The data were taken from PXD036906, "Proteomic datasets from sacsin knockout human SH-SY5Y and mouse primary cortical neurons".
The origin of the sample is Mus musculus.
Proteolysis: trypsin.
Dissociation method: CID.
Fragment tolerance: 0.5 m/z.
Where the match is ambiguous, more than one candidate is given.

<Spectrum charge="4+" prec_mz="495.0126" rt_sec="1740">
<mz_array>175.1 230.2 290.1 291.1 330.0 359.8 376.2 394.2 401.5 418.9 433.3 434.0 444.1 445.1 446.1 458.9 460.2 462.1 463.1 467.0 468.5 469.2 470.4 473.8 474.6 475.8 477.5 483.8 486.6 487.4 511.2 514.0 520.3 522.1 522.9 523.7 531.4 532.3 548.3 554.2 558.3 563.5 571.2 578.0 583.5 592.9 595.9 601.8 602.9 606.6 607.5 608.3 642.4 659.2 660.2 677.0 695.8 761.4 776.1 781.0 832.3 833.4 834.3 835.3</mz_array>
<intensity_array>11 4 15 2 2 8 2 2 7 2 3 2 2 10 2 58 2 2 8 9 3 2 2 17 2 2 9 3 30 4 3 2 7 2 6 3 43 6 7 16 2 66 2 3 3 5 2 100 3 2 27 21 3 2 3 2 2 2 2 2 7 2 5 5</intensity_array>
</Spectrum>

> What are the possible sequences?
- [+229.1629]-K[+229.1629]AEEERVEEEDR (almost certain, 99%)

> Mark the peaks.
[(175.1, "y1"), (290.1, "y2"), (458.9, "b4++"), (467.0, "y7++"), (477.5, "b8+++"), (531.4, "y8++"), (548.3, "y4"), (563.5, "b10+++"), (601.8, "b6++ or b11+++")]